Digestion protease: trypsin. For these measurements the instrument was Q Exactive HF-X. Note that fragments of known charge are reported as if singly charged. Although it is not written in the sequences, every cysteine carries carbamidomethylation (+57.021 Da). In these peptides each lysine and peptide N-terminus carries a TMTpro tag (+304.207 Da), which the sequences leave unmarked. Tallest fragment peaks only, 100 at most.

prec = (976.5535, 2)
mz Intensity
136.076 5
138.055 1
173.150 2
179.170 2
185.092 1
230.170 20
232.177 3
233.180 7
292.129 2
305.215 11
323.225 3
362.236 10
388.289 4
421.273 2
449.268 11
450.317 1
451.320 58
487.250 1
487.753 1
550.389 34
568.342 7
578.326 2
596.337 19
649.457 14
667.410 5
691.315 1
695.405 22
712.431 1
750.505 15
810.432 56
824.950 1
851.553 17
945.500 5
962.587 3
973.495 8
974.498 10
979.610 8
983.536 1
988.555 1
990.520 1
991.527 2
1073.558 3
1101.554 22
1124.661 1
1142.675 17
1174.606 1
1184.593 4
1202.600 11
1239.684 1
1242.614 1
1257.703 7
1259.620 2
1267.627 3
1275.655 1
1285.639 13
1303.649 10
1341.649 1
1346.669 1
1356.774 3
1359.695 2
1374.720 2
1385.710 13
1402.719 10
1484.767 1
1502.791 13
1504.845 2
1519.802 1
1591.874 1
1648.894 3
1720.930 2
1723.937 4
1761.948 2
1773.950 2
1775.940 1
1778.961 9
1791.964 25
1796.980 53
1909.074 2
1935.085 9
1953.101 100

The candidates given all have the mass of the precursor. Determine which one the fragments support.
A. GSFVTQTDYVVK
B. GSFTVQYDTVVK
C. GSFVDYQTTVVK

GSFVDYQTTVVK, labeled C. The number of matched b and y ions is 11 for A, 11 for B and 19 for C.

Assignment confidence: 99%
Ion assignments: 451.32 [y1]; 810.43 [b5]; 550.39 [y2]; 695.41 [b4]; 1101.55 [b7]; 596.34 [b3]; 1142.68 [y7]; 851.55 [y5]; 750.51 [y4]; 649.46 [y3]; 1285.64 [b9-18]; 305.22 [tag ion]; 449.27 [b2]; 1202.60 [b8]; 1402.72 [b10]; 1303.65 [b9]; 362.24 [b1]; 979.61 [y6]; 973.50 [b6]; 1257.70 [y8]; 568.34 [a3]; 136.08 [immonium Y]; 945.50 [a6]; 667.41 [a4]; 1184.59 [b8-18]; 1073.56 [a7]; 1356.77 [y9]; 962.59 [y6-17]; 1374.72 [a10]; 292.13 [internal-YQ]; 421.27 [a2]; 578.33 [b3-18]; 1275.66 [a9]; 1124.66 [y7-18]; 1239.68 [y8-18]; 1484.77 [b11-17]; 1174.61 [a8]